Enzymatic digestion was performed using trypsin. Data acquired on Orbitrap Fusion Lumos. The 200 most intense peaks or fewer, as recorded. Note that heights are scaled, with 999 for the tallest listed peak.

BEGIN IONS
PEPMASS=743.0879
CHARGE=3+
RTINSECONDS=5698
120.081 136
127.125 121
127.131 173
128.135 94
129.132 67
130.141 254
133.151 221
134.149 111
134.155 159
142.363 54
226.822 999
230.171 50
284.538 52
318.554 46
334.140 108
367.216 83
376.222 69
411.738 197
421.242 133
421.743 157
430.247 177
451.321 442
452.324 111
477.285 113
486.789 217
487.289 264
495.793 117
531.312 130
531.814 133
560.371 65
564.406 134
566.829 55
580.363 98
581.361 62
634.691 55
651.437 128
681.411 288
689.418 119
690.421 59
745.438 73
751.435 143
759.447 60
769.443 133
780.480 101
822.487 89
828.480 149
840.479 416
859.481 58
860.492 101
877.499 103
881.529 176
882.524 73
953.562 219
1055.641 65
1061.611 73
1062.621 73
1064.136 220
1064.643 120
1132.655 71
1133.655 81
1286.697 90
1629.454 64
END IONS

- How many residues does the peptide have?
  14 residues.

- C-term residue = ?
  Lysine (K).

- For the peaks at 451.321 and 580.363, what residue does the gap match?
  Gap: 129.042 | Match: glutamate (E) | Residue mass: 129.043

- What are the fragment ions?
  y_1+	451.321
y_2+	580.363
y_3+	681.411
y_4+	828.480
b_4+	769.443
b_5+	840.479
b_6+	953.562
b_9+	1286.697
b_4-H2O+	751.435
int FAD	334.140
imm(F)	120.081
tag reporter	127.125
tag reporter	127.131
tag reporter	128.135
tag reporter	129.132
tag reporter	130.141
tag reporter	133.151
tag reporter	134.149
tag reporter	134.155
y_1+ M+1	452.324
y_2+ M+1	581.361

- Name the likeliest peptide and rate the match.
  [+304.2071]-YLSTALFADLFTEK[+304.2071] [very high]